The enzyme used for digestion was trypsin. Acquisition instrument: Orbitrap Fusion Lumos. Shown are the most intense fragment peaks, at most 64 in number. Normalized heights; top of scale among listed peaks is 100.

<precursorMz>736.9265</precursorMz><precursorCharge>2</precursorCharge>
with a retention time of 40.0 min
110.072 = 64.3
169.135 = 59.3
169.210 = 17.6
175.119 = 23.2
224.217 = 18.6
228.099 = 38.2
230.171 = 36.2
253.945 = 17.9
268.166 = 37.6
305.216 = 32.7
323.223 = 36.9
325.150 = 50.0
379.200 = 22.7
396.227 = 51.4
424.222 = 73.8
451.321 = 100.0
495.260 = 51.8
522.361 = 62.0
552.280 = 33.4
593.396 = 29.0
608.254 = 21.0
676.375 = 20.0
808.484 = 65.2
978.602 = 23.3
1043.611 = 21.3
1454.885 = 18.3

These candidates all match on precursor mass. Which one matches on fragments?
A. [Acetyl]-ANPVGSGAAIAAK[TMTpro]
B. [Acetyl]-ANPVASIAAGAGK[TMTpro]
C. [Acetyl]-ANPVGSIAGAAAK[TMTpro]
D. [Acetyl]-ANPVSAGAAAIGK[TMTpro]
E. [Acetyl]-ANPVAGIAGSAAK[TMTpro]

Option: E; peptide: [Acetyl]-ANPVAGIAGSAAK[TMTpro]. Matching the b and y ions to the spectrum gives 6 for A, 6 for B, 6 for C, 4 for D and 10 for E.

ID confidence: very strong
Fragment annotation: y1 = 451.32, b4 = 424.22, y6 = 808.48, y2 = 522.36, b5 = 495.26, a4 = 396.23, b3 = 325.15, b2 = 228.10, int PVA = 268.17, b6 = 552.28, tag ion = 305.22, y3 = 593.40, y8 = 978.60